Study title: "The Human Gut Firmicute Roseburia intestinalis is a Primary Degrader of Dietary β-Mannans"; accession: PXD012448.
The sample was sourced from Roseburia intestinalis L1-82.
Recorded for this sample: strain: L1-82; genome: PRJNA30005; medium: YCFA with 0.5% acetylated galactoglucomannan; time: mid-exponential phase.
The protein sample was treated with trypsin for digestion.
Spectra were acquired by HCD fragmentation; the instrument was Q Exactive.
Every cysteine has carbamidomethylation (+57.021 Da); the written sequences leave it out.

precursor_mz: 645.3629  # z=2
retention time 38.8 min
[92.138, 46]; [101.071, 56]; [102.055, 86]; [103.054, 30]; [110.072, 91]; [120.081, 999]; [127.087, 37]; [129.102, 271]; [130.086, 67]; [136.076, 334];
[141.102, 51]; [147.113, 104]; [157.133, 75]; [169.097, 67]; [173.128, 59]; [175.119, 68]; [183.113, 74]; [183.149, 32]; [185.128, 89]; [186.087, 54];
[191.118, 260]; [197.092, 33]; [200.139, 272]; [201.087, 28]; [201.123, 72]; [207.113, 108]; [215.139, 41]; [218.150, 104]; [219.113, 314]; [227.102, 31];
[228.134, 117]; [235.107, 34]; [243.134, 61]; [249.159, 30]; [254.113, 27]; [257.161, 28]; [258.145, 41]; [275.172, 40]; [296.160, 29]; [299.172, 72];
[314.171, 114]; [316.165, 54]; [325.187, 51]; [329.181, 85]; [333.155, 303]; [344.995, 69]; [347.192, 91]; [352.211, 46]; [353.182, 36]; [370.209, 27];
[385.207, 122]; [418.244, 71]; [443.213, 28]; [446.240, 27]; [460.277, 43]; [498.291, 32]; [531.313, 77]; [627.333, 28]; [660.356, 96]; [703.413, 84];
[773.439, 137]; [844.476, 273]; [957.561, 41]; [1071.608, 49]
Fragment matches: {"147.113": "y1", "218.150": "y2", "347.192": "y3", "460.277": "y4", "531.313": "y5", "660.356": "y6", "773.439": "y7", "844.476": "y8", "957.561": "y9", "1071.608": "y10", "219.113": "b2", "333.155": "b3", "446.240": "b4", "129.102": "y1-H2O", "130.086": "y1-NH3", "200.139": "y2-H2O", "201.123": "y2-NH3", "329.181": "y3-H2O", "191.118": "a2", "418.244": "a4", "157.133": "internal IA-CO", "185.128": "internal IA", "186.087": "internal AN", "201.087": "internal EA", "215.139": "internal IE-CO", "228.134": "internal NI", "243.134": "internal IE", "296.160": "internal AIE-H2O", "299.172": "internal ANI", "314.171": "internal AIE", "370.209": "internal ANIA", "385.207": "internal AIEA", "443.213": "internal EAIE", "102.055": "immonium E", "120.081": "immonium F"}
Peptide call: FANIAIEAIEAK
Reliability: very high, 99%
Elemental formula: C59H96N14O18
Explained intensity: 73%
Backbone bonds with an ion: 10 of 11
Protein: Flagellar secretion chaperone FliS (fliS, C7GBH4)
Position in protein: 34-45
Neutral mass: 1288.711 Da